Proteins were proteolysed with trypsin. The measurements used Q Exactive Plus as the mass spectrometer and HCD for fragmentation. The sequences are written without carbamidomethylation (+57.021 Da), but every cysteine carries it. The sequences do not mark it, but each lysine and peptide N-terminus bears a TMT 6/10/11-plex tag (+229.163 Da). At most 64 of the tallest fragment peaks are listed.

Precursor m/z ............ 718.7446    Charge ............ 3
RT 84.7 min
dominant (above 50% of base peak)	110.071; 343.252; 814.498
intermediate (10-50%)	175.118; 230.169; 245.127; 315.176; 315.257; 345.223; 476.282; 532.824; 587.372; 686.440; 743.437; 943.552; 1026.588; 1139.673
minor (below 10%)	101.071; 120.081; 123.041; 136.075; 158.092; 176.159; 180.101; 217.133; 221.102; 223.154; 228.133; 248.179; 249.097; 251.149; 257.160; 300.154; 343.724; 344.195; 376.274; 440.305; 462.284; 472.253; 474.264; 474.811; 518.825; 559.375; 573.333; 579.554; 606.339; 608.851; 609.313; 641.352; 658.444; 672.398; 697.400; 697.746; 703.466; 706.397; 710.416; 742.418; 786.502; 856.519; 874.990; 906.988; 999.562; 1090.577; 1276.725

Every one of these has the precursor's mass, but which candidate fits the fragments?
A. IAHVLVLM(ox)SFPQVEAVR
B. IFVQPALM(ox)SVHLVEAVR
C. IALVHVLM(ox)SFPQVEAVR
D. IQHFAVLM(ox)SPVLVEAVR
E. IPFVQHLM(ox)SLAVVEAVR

(E)

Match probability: 0.99
Marked peaks: [(110.071, "Imm-H"), (343.252, "b1"), (814.498, "b5"), (230.169, "whole tag"), (1026.588, "y10-CH4SO"), (587.372, "b3"), (476.282, "b6 2+"), (686.440, "b4"), (175.118, "y1"), (315.257, "a1"), (743.437, "y7"), (943.552, "y9"), (1139.673, "y11-CH4SO"), (532.824, "b7 2+"), (245.127, "int PF"), (345.223, "y3"), (223.154, "int HL-CO"), (672.398, "y6"), (251.149, "int HL"), (856.519, "y8"), (658.444, "a4"), (559.375, "a3"), (573.333, "y5"), (606.339, "b8 2+"), (120.081, "Imm-F"), (1090.577, "y10"), (786.502, "a5"), (217.133, "int PF-CO"), (101.071, "Imm-Q"), (472.253, "int PFVQ"), (257.160, "y2-NH3"), (1276.725, "y12-CH4SO"), (300.154, "int VEA"), (344.195, "int PFV"), (474.264, "y4"), (228.133, "int VQ"), (706.397, "b10 2+"), (158.092, "y1-NH3"), (697.400, "b10-H2O 2+"), (440.305, "b2"), (609.313, "int PFVQH")]